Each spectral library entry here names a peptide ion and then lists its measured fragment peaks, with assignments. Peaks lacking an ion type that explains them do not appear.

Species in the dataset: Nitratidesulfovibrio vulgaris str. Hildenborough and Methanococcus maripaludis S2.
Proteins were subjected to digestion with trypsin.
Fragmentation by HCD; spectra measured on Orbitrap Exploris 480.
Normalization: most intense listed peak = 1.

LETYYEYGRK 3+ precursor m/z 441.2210
(102.0555 | 0.18) "immonium E";(129.1024 | 0.32) "y1-H2O";(130.0868 | 0.08) "y1-NH3";(136.0759 | 0.98) "immonium Y";(147.1134 | 0.16) "y1"
(203.1033 | 0.05) "int ET-CO";(213.0879 | 0.10) "int ET-H2O";(215.1396 | 0.42) "a2";(231.0971 | 0.06) "int ET";(237.1239 | 0.75) "int TY-CO"
(243.1343 | 0.24) "b2";(262.1536 | 0.09) "y4²⁺";(265.1183 | 0.25) "int TY";(293.1154 | 0.09) "int YE";(326.1715 | 0.06) "b3-H2O"
(360.2373 | 0.16) "y3";(376.1509 | 0.08) "int ETY-H2O";(394.1635 | 0.05) "int ETY";(408.2063 | 0.21) "y6²⁺";(489.7391 | 0.16) "y7²⁺"
(523.3019 | 0.57) "y4";(540.2643 | 0.22) "y8²⁺";(595.7761 | 0.17) "y9-H2O²⁺";(604.7837 | 0.09) "y9²⁺";(634.3292 | 0.08) "y5-H2O"
(652.3419 | 0.69) "y5";(797.3950 | 0.04) "y6-H2O";(798.3952 | 0.04) "y6-H2O+i";(815.4059 | 1.00) "y6";(978.4666 | 0.15) "y7"
Confidence: 0.99